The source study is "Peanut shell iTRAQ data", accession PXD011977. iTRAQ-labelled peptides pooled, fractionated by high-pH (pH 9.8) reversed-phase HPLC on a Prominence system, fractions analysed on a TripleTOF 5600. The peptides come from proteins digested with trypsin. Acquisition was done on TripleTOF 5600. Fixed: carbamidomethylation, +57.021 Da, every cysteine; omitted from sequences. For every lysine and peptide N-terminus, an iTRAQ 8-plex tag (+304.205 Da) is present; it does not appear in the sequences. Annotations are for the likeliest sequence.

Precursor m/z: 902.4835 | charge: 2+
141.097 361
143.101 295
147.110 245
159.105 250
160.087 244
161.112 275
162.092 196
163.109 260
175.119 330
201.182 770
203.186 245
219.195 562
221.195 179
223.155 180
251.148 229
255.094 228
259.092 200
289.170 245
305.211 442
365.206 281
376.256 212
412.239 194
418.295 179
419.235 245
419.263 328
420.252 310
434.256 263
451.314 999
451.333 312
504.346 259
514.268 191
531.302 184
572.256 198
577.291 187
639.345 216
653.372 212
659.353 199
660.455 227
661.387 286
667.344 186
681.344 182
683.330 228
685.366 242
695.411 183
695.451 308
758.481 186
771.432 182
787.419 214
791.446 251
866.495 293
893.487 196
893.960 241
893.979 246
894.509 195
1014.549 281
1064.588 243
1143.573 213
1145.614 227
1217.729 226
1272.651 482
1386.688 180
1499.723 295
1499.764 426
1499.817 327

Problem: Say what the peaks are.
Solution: 1272.65 y10 | 175.12 y1 | 419.26 b1 | 661.39 b3 | 1014.55 y8 | 504.35 a2 | 893.96 precursor-NH3^2 | 1145.61 b7 | 787.42 y6 | 1143.57 y9 | 659.35 y5 | 893.49 precursor-H2O^2 | 514.27 y4-NH3 | 531.30 y4

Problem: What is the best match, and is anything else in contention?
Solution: NLEENLQQLENR (confidence 99%)